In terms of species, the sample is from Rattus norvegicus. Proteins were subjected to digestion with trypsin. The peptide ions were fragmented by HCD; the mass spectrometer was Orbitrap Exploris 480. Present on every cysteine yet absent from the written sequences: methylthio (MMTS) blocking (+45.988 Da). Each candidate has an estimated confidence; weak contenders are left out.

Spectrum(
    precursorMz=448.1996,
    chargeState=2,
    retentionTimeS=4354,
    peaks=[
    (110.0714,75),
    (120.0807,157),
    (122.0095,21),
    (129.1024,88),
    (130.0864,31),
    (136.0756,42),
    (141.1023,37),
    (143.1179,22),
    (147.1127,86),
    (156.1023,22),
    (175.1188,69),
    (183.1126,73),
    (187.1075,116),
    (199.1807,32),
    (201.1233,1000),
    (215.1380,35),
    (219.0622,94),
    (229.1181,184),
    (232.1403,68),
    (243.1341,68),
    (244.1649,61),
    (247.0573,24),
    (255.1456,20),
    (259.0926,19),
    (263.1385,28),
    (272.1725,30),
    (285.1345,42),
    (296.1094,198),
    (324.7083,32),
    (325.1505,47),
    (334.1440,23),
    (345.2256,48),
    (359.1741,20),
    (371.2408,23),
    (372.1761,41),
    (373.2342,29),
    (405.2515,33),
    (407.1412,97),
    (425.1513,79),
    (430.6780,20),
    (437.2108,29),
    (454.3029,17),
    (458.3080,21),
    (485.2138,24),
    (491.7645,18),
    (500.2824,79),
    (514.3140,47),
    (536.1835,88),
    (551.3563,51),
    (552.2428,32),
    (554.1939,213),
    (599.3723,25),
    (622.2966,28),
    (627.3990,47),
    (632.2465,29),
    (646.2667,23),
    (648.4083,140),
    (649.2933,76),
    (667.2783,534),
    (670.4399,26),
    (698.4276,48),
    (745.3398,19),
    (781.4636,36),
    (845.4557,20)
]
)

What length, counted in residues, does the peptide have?
7 amino acid residues.

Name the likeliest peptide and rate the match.
1. DLLEECK [almost certain]

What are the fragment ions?
147.1127: y1 | 296.1094: y2 | 425.1513: y3 | 554.1939: y4 | 667.2783: y5 | 334.1440: y5 2+ | 229.1181: b2 | 129.1024: y1-H2O | 130.0864: y1-NH3 | 407.1412: y3-H2O | 536.1835: y4-H2O | 201.1233: a2 | 215.1380: internal LE-CO | 243.1341: internal LE | 259.0926: internal EE | 372.1761: internal LEE

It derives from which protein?
Ubiquitin carboxyl-terminal hydrolase 7 (Usp7, Q4VSI4), residues 921 to 927.

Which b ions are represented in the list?
b2.

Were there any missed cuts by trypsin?
There are none.

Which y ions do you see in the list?
y1, y2, y3, y4 and y5.